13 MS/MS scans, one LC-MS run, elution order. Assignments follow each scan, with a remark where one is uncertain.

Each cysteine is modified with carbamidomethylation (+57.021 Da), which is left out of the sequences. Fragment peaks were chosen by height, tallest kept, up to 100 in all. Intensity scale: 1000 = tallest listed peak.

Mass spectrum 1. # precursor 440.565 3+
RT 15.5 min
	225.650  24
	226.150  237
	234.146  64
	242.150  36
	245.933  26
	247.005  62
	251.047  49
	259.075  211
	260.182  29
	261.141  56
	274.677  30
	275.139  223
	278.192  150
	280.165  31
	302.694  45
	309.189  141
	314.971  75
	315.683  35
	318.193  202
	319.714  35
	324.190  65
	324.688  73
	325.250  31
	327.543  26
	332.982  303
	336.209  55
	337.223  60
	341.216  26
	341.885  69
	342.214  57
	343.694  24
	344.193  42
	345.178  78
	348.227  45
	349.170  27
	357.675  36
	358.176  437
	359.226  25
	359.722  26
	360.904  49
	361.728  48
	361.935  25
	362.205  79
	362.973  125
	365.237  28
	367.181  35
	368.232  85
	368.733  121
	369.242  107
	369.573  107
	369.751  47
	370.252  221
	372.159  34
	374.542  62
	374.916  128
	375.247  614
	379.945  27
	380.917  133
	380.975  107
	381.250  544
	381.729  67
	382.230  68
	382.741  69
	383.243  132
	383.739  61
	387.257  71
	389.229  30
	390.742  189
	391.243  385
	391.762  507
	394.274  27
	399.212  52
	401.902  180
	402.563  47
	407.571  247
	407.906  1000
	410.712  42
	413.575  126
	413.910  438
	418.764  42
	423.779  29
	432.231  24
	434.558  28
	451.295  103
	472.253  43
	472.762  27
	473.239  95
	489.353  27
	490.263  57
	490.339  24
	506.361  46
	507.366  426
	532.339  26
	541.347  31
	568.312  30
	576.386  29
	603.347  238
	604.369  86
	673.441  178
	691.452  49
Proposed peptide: R[Label:13C(6)]GR[Label:13C(6)]S[Phospho]PS[Phospho]PK[Label:2H(4)]PR[Label:13C(6)] - 75%
Labelled peaks: 226.150 b4-H3PO4++, 260.182 y2-H2O, 274.677 b5-H3PO4++, 275.139 b4++, 278.192 y2, 337.223 y6-H3PO4++, 358.176 b6-H3PO4++, 407.906 precursor-H3PO4+++, 434.558 precursor-H2O+++, 451.295 b4-H3PO4, 472.762 b8-H3PO4++, 489.353 y4-H2O, 490.339 y4-NH3, 507.366 y4, 576.386 y5-H3PO4, 673.441 y6-H3PO4

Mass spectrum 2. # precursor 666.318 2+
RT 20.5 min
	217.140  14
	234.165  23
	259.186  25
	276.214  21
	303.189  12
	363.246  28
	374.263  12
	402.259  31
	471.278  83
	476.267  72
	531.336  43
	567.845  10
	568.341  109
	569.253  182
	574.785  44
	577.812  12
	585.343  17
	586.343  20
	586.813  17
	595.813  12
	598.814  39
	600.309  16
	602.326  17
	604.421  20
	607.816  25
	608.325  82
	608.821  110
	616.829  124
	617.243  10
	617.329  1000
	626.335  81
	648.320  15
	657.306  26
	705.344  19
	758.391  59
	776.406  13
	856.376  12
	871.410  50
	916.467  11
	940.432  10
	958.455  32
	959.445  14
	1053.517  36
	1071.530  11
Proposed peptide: LR[Label:13C(6)]SPS[Phospho]NDSAHR[Label:13C(6)] - 95% or LR[Label:13C(6)]S[Phospho]PSNDSAHR[Label:13C(6)] - 5%
Elemental formula: C37[13C]12H83N20O21P
Theoretical neutral mass: 1330.6182 Da
Bond coverage: 4 of 10
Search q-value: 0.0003
Labelled peaks, taking the likeliest candidate: 259.186 b2-NH3, 276.214 b2, 363.246 b3, 476.267 y4, 617.329 precursor-H3PO4++, 657.306 precursor-H2O++, 705.344 y6, 758.391 b7-H3PO4, 856.376 b7, 871.410 y8-H3PO4, 916.467 b9-H3PO4, 958.455 y9-H3PO4, 1053.517 b10-H3PO4

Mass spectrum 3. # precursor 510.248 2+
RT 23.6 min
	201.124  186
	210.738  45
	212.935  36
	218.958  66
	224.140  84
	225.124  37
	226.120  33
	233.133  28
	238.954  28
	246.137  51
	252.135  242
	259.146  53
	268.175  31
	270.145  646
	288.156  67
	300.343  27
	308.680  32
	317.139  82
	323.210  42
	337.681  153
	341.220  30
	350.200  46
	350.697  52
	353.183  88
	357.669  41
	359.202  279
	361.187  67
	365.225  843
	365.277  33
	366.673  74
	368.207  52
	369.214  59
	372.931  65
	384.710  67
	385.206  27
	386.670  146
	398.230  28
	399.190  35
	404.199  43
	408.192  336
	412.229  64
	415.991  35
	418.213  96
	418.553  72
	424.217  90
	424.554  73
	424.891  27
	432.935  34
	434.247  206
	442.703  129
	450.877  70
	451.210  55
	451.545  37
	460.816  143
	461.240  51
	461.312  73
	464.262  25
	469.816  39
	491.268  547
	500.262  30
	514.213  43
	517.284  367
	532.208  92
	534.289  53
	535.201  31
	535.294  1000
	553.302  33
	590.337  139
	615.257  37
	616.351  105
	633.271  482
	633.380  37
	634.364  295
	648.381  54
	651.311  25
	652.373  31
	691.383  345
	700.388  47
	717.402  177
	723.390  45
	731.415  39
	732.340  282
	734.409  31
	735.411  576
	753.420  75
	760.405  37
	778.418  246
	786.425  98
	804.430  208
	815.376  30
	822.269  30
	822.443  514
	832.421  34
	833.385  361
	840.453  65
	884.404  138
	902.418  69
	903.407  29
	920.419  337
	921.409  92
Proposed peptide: VSTVTS[Phospho]PSR[Label:13C(6)] - 99%
Elemental formula: C32[13C]6H69N12O18P
Theoretical neutral mass: 1018.4792 Da
Bond coverage: 6 of 8
Labelled peaks: 201.124 int TV, 268.175 y2, 270.145 b3-H2O, 288.156 b3, 317.139 y5++, 357.669 y6-H2O++, 365.225 y3, 366.673 y6++, 368.207 y7-H3PO4++, 369.214 b4-H2O, 408.192 y7-H2O++, 434.247 y4-H3PO4, 514.213 y4-H2O, 535.294 y5-H3PO4, 615.257 y5-H2O, 633.271 y5, 634.364 y6-H3PO4, 732.340 y6, 735.411 y7-H3PO4, 815.376 y7-H2O, 822.443 y8-H3PO4, 833.385 y7, 902.418 y8-H2O, 920.419 y8

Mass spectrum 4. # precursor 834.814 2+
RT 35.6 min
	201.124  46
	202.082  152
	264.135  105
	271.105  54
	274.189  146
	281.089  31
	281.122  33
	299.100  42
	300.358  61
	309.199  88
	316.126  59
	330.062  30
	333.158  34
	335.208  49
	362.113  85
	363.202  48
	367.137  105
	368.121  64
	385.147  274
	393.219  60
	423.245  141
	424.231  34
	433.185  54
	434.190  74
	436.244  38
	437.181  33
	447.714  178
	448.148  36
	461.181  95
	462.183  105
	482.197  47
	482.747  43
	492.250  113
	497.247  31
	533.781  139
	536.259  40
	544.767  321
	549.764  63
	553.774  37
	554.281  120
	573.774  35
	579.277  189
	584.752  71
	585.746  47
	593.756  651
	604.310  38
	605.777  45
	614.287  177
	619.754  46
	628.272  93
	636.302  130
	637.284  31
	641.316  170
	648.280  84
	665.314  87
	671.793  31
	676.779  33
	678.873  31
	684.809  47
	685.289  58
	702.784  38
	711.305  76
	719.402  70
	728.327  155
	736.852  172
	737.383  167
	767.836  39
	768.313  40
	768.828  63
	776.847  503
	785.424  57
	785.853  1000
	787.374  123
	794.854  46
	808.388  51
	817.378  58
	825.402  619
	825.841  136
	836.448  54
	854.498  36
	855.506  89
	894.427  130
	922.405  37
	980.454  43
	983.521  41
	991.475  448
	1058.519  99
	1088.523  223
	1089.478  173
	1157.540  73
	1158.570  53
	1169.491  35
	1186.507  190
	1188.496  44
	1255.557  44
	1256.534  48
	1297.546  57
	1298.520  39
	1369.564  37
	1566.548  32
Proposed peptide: NSNS[Phospho]PPS[Phospho]PSSMNQR[Label:13C(6)] - 99%
Elemental formula: C52[13C]6H97N21O30P2S
Theoretical neutral mass: 1667.6107 Da
Bond coverage: 8 of 13
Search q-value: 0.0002
Labelled peaks: 202.082 b2, 299.100 b3-NH3, 309.199 y2, 316.126 b3, 362.113 int S[Phospho]PP, 385.147 b4-H3PO4, 423.245 y3, 447.714 y8-H3PO4++, 461.181 int SMNQ, 482.197 b5-H3PO4, 544.767 y10-H3PO4++, 554.281 y4, 584.752 y10-H2O++, 593.756 y10++, 628.272 y11-H3PO4++, 641.316 y5, 685.289 y12-H3PO4++, 825.402 y7, 894.427 y8-H3PO4, 991.475 y9-H3PO4, 1088.523 y10-H3PO4, 1186.507 y10, 1369.564 y12-H3PO4

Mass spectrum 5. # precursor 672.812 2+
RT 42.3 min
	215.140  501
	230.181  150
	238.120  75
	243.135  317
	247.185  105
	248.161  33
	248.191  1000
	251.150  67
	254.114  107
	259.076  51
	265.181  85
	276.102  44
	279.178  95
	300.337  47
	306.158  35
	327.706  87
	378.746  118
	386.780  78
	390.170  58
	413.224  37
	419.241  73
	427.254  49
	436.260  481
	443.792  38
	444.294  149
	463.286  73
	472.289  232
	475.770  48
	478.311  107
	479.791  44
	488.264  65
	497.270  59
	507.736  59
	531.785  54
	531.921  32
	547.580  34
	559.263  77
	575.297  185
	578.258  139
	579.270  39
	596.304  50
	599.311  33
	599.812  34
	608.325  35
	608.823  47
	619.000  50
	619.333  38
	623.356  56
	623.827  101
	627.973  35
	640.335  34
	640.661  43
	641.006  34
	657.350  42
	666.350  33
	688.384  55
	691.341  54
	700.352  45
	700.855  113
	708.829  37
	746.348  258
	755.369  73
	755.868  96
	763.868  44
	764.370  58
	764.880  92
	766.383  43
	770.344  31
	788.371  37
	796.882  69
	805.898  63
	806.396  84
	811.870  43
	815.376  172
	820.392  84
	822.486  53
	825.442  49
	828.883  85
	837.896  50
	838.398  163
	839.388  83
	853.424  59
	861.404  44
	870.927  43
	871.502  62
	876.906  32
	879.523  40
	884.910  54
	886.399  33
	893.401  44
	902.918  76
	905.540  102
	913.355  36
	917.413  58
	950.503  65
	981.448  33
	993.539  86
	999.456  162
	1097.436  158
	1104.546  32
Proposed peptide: S[Phospho]PSPAHLPDDPK[Label:2H(4)] - 40% or SPS[Phospho]PAHLPDDPK[Label:2H(4)] - 25%
Labelled peaks, taking the likeliest candidate: 230.181 y2-H2O, 248.191 y2, 254.114 b3-H3PO4, 306.158 int PAH, 413.224 y7++, 419.241 int PAHL, 488.264 y9-H2O++, 497.270 y9++, 531.785 y10-H2O++, 559.263 b6-H3PO4, 575.297 y5, 623.827 precursor-H3PO4++, 688.384 y6, 825.442 y7, 993.539 y9, 999.456 b10-H3PO4, 1097.436 b10

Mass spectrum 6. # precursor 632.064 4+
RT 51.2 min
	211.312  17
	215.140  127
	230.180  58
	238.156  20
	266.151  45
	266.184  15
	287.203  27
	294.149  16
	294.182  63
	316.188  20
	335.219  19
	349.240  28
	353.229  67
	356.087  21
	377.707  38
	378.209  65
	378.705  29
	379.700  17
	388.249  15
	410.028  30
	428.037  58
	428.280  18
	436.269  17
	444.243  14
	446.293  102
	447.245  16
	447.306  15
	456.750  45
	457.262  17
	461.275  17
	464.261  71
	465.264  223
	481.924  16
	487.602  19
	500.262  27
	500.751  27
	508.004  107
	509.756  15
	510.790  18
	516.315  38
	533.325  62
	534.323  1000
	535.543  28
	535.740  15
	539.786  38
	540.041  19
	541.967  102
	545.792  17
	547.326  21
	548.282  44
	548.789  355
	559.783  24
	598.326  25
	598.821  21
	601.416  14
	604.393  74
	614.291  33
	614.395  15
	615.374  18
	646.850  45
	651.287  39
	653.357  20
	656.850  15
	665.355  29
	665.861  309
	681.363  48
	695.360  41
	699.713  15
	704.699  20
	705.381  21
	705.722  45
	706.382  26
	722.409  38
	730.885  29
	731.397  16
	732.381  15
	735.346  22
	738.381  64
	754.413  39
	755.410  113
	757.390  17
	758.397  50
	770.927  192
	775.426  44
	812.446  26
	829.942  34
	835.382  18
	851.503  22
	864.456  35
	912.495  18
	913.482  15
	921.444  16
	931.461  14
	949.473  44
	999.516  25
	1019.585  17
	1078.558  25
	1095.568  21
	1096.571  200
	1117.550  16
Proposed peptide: TLTGPK[Label:2H(4)]S[Phospho]PTVS[Phospho]PVPSHNQSPPTK[Label:2H(4)] - 95%
Elemental formula: C103H163[2H]8N29O40P2
Theoretical neutral mass: 2524.2215 Da
Bond coverage: 11 of 22
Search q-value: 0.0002
Labelled peaks: 215.140 b2, 287.203 int GPK[Label:2H(4)], 294.182 int PVP, 316.188 b3, 349.240 y3, 379.700 y7-NH3++, 388.249 int TGPK[Label:2H(4)], 428.280 y4-H2O, 446.293 y4, 456.750 y8++, 500.262 y9++, 533.325 y5, 539.786 y10-H2O++, 548.789 y10++, 598.326 y11++, 646.850 y12++, 651.287 int PSHNQS, 681.363 y13-H3PO4++, 758.397 y7-NH3, 775.426 y7, 829.942 y16-H3PO4++, 912.495 y8, 949.473 b9-H2O, 999.516 y9, 1078.558 y10-H2O, 1096.571 y10

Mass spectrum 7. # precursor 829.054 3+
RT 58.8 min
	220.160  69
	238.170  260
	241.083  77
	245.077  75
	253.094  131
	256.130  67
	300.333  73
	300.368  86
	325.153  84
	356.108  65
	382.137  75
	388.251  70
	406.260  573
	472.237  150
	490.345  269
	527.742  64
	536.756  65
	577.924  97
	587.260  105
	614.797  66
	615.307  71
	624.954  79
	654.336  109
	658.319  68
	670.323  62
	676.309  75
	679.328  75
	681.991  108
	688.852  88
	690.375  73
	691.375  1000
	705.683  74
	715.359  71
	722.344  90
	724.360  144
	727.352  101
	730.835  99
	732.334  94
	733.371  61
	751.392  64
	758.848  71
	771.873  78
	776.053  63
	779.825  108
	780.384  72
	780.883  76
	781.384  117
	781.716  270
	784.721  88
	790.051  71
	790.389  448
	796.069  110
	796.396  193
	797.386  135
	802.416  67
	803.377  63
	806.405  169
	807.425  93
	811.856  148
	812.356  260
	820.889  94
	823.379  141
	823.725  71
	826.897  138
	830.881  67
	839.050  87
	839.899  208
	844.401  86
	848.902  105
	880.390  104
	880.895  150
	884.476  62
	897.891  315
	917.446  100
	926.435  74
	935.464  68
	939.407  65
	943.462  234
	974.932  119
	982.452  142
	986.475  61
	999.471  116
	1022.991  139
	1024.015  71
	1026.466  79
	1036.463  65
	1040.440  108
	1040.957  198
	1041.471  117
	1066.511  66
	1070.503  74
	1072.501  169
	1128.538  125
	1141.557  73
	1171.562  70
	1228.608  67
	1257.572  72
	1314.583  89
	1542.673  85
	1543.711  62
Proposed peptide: TATS[Phospho]PK[Label:2H(4)]ETVEEGVEHDPGMPASK[Label:2H(4)] - 65% or T[Phospho]ATSPK[Label:2H(4)]ETVEEGVEHDPGMPASK[Label:2H(4)] - 20% or TAT[Phospho]SPK[Label:2H(4)]ETVEEGVEHDPGMPASK[Label:2H(4)] - 10%
Labelled peaks, taking the likeliest candidate: 220.160 y2-H2O, 238.170 y2, 253.094 int HD, 256.130 b3-H2O, 382.137 int EHD, 388.251 y4-H2O, 406.260 y4, 472.237 y9++, 527.742 y10-H2O++, 536.756 y10++, 614.797 y12++, 670.323 b6, 679.328 y13++, 691.375 y7, 796.396 precursor-H3PO4+++, 802.416 b8-H3PO4, 806.405 y8, 823.379 precursor-NH3+++, 848.902 b16-H3PO4++, 897.891 b16++, 926.435 y9-NH3, 943.462 y9, 974.932 b18++, 982.452 b9-NH3, 999.471 b9, 1022.991 y19++, 1040.440 b19++, 1072.501 y10, 1171.562 y11, 1228.608 y12, 1257.572 b11, 1314.583 b12, 1542.673 b14

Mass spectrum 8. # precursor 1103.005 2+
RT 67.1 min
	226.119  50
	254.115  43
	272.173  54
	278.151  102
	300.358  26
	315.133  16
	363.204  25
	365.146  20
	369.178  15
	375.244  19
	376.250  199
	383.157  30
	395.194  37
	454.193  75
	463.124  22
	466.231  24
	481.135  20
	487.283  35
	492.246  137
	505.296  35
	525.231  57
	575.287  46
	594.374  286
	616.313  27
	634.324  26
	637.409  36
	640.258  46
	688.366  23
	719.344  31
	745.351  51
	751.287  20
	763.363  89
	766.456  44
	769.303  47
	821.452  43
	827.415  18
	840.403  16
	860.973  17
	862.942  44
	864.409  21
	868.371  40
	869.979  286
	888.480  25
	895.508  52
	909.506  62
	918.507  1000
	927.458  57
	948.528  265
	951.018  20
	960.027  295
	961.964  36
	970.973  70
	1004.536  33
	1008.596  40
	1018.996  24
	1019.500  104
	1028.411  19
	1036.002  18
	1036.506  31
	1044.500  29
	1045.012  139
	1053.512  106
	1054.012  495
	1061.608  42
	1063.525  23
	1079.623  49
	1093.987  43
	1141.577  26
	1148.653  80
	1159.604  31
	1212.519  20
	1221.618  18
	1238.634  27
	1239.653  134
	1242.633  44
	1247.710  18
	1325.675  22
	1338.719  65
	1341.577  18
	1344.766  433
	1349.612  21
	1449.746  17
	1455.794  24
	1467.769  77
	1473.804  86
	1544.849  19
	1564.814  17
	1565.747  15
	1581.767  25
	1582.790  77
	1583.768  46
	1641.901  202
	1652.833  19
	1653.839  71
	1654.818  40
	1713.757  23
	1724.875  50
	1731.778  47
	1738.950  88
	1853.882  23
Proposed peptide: S[Phospho]PSEAADEVCALEEK[Label:2H(4)]EPQK[Label:2H(4)] - 99%
Elemental formula: C87H134[2H]8N23O39PS
Theoretical neutral mass: 2203.9796 Da
Bond coverage: 16 of 18
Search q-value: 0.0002
Labelled peaks: 254.115 b3-H3PO4, 376.250 y3, 383.157 b4-H3PO4, 454.193 b5-H3PO4, 463.124 b4-H2O, 481.135 b4, 487.283 y4-H2O, 505.296 y4, 525.231 b6-H3PO4, 637.409 y5, 640.258 b7-H3PO4, 766.456 y6, 769.303 b8-H3PO4, 827.415 y14++, 862.942 y15++, 868.371 b9-H3PO4, 895.508 y7, 927.458 y16++, 961.964 y17-H2O++, 970.973 y17++, 1008.596 y8, 1019.500 y18++, 1028.411 b10-H3PO4, 1054.012 precursor-H3PO4++, 1061.608 y9-H2O, 1079.623 y9, 1093.987 precursor-H2O++, 1212.519 b12-H3PO4, 1239.653 y10, 1338.719 y11, 1341.577 b13-H3PO4, 1449.746 y12-H2O, 1467.769 y12, 1565.747 y13-NH3, 1582.790 y13, 1653.839 y14, 1724.875 y15, 1731.778 b16-H3PO4, 1853.882 y16

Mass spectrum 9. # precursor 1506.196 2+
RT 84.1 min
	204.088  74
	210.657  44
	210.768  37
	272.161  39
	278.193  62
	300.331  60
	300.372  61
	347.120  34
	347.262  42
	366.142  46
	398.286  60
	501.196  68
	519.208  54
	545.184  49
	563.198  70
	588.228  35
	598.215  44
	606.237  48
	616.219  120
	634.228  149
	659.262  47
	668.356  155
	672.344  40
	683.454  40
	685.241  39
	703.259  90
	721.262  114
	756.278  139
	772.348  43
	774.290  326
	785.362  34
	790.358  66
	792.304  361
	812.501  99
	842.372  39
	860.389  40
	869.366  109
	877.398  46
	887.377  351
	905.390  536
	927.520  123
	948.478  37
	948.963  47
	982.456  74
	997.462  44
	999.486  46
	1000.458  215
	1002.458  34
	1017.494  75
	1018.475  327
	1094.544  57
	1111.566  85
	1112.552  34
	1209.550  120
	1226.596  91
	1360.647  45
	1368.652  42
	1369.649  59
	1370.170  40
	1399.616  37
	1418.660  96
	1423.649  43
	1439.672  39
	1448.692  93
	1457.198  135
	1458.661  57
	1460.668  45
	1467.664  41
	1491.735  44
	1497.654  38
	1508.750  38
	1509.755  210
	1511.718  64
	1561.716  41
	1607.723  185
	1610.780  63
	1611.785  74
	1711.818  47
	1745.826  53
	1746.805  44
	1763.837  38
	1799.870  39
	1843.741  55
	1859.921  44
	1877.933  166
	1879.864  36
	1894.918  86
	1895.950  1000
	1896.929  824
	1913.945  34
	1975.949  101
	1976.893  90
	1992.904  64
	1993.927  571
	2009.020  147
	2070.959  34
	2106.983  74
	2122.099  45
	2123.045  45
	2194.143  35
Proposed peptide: DSGSDTASAIIPSTTPSVDS[Phospho]DDESVVK[Label:2H(4)]DK[Label:2H(4)] - 99%
Elemental formula: C119H188[2H]8N31O57P
Theoretical neutral mass: 3010.3631 Da
Bond coverage: 15 of 28
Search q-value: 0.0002
Labelled peaks: 272.161 int SAI, 347.120 b4, 398.286 y3, 545.184 b6-H2O, 563.198 b6, 606.237 a7, 616.219 b7-H2O, 634.228 b7, 683.454 y6, 703.259 b8-H2O, 721.262 b8, 774.290 b9-H2O, 792.304 b9, 812.501 y7, 877.398 a10, 887.377 b10-H2O, 905.390 b10, 927.520 y8, 948.478 y18-H3PO4++, 997.462 y18++, 1000.458 b11-H2O, 1018.475 b11, 1111.566 y10-H3PO4, 1209.550 y10, 1226.596 y11-H3PO4, 1423.649 y12, 1439.672 y28-H2O++, 1448.692 y28++, 1457.198 precursor-H3PO4++, 1497.654 precursor-NH3++, 1509.755 y14-H3PO4, 1607.723 y14, 1610.780 y15-H3PO4, 1611.785 y15-H3PO4 13C, 1879.864 y17-NH3, 1895.950 y18-H3PO4, 1976.893 y18-NH3, 1993.927 y18, 2009.020 y19-H3PO4, 2106.983 y19, 2122.099 y20-H3PO4

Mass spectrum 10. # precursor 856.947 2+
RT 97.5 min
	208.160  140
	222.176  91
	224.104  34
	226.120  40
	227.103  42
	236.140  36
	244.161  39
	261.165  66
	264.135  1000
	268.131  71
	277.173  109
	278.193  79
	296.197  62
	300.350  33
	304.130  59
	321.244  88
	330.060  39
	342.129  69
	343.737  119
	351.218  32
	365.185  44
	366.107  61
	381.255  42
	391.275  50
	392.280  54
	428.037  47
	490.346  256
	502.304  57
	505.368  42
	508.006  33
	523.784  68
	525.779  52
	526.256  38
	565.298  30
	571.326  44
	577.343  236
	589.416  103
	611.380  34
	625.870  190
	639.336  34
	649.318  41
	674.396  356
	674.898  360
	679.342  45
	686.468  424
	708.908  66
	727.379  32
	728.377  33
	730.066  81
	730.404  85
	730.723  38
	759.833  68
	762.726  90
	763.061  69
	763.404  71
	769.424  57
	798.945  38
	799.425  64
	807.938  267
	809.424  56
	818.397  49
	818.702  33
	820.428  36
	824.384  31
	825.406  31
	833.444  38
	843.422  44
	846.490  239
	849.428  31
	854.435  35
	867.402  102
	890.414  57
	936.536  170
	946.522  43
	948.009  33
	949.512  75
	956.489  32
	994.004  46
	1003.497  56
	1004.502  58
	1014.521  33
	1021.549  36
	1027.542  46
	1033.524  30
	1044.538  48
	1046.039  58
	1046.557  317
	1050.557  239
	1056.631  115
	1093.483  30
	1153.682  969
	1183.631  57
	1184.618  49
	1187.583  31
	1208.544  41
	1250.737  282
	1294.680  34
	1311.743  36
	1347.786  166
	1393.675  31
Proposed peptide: T[Phospho]PSPPPPIPEDIALGK[Label:2H(4)] - 50% or TPS[Phospho]PPPPIPEDIALGK[Label:2H(4)] - 50%
Labelled peaks, taking the likeliest candidate: 208.160 y2, 268.131 b3-H3PO4, 321.244 y3, 342.129 int PED, 365.185 b4-H3PO4, 366.107 b3, 392.280 y4, 502.304 int PPPPI, 505.368 y5, 526.256 int PEDIA, 577.343 y11++, 625.870 y12++, 639.336 int PEDIAL, 649.318 int PPIPED, 674.396 y13++, 674.898 y13++ 13C, 708.908 y14-H2O++, 769.424 b8-H3PO4, 846.490 y8, 867.402 b8, 1056.631 y10, 1153.682 y11, 1250.737 y12, 1294.680 b13-H3PO4, 1347.786 y13

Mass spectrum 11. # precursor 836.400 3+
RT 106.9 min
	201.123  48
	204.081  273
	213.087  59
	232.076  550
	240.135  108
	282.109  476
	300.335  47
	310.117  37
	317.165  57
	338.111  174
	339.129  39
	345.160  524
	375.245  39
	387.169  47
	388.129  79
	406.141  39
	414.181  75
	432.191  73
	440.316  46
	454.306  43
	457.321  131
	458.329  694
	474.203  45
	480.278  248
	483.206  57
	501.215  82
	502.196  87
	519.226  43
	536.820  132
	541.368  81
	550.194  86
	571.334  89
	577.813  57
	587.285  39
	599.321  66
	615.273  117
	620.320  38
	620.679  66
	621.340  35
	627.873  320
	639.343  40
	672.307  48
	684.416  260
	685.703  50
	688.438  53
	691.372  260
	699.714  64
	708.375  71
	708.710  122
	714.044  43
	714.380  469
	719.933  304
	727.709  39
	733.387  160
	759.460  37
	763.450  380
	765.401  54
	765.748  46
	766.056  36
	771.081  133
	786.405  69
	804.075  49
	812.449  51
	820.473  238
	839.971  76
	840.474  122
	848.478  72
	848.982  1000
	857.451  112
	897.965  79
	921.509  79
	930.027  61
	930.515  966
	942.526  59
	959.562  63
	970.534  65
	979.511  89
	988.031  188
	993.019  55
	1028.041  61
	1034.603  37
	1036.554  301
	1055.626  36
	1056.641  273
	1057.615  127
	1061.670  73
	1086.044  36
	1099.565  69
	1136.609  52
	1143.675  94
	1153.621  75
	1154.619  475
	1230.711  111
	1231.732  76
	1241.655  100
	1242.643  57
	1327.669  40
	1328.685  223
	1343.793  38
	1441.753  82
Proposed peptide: LGS[Phospho]PDYGNSALLS[Phospho]LPGYR[Label:13C(6)]PTTR[Label:13C(6)] - 99%
Elemental formula: C91[13C]12H165N29O39P2
Theoretical neutral mass: 2506.1697 Da
Bond coverage: 8 of 21
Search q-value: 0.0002
Labelled peaks: 240.135 b3-H3PO4, 310.117 a3, 338.111 b3, 480.278 y4, 536.820 y9++, 550.194 b5, 571.334 y10-H3PO4++, 615.273 b6-H3PO4, 620.320 y10++, 627.873 y11-H3PO4++, 672.307 b7-H3PO4, 684.416 y12-H3PO4++, 719.933 y13-H3PO4++, 763.450 y14-H3PO4++, 812.449 y14++, 820.473 y15-H3PO4++, 848.982 y16-H3PO4++, 897.965 y16++, 930.515 y17-H3PO4++, 942.526 y8-NH3, 959.562 y8, 979.511 y17++, 988.031 y18-H3PO4++, 1036.554 y19-H3PO4++

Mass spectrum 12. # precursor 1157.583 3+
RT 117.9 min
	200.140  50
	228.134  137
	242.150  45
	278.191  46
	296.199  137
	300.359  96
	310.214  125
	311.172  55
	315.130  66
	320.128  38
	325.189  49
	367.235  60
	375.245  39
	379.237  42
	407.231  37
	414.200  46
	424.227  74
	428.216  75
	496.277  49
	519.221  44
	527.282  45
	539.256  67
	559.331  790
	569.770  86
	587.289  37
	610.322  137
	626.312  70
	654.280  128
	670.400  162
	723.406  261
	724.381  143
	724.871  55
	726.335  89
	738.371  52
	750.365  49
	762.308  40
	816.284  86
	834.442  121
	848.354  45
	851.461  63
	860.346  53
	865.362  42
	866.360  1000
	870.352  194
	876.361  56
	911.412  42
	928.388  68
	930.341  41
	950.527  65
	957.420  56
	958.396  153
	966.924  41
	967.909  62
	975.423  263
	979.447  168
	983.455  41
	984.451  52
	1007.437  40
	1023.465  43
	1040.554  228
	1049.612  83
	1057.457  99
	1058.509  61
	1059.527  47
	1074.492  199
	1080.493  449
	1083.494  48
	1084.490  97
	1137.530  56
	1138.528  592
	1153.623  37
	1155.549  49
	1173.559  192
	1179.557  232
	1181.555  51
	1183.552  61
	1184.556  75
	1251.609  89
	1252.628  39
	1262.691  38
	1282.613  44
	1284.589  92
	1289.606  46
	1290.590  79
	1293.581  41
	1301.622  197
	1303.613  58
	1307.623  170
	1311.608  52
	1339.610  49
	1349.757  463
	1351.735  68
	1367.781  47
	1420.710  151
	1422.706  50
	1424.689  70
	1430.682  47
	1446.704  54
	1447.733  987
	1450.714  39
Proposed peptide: ATM[Oxidation]AQNENVVVQPVVAENIPVIPLSDS[Phospho]PPPSR[Label:13C(6)] - 85%
Elemental formula: C141[13C]6H243N40O52PS
Theoretical neutral mass: 3469.7260 Da
Bond coverage: 14 of 31
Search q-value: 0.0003
Labelled peaks: 200.140 int VQ-CO, 228.134 int VQ, 296.199 int PVV, 310.214 int IPV, 315.130 int AEN, 320.128 b3, 325.189 int VQP, 367.235 int PVVA, 414.200 int VAEN, 428.216 int AENI, 496.277 int PVVAE, 519.221 b5, 559.331 y5, 569.770 y10++, 610.322 int PVVAEN, 626.312 y11++, 724.381 y13++, 726.335 y6, 762.308 b7, 848.354 a8, 876.361 b8, 928.388 y8, 957.420 b9-H2O, 958.396 b9-NH3, 975.423 b9, 1023.465 y9-H2O, 1040.554 y10-H3PO4, 1057.457 b10-NH3, 1074.492 b10, 1138.528 y10, 1153.623 y11-H3PO4, 1155.549 b11-H2O, 1173.559 b11, 1251.609 y11, 1284.589 b12-NH3, 1301.622 b12, 1349.757 y13-H3PO4, 1447.733 y13

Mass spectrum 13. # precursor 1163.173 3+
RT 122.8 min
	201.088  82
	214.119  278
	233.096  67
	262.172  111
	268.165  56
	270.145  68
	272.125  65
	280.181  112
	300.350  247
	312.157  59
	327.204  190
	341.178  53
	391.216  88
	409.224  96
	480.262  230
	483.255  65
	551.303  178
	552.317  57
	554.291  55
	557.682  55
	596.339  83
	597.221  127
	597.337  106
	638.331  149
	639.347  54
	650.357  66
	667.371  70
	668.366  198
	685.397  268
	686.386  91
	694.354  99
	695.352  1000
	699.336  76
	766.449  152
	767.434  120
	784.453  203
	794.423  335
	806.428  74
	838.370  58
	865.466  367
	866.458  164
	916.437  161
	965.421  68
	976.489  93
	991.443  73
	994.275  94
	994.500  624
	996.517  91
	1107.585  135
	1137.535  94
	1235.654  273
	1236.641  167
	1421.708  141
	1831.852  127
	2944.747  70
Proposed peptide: NVLSSLAVYAEDS[Phospho]EPES[Phospho]DGEAGIEAVGSAAEEK[Label:2H(4)] - 80% or NVLSSLAVY[Phospho]AEDSEPES[Phospho]DGEAGIEAVGSAAEEK[Label:2H(4)] - 20%
Labelled peaks, taking the likeliest candidate: 201.088 int AE, 214.119 b2, 262.172 y2-H2O, 272.125 int AAE, 280.181 y2, 327.204 b3, 391.216 y3-H2O, 409.224 y3, 480.262 y4, 483.255 b5-H2O, 551.303 y5, 554.291 y11++, 596.339 b6-H2O, 638.331 y6, 668.366 b7-NH3, 685.397 b7, 695.352 y7, 766.449 b8-H2O, 767.434 b8-NH3, 784.453 b8, 794.423 y8, 865.466 y9, 916.437 y19-H3PO4++, 965.421 y19++, 976.489 y10-H2O, 994.500 y10, 1107.585 y11, 1235.654 y13, 1421.708 y15, 1831.852 y19-H3PO4

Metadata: The sample derives from Homo sapiens. Experimental condition: strain: Jurkat (CD22BBz CAR clone) co-incubated with NALM6; material: cells; time: 15 min co-incubation; extract: phosphopeptides (TiO2 and Fe-NTA enrichment); fraction: high pH fraction 11. Protein cleavage by trypsin. Setup: Q Exactive HF-X, HCD.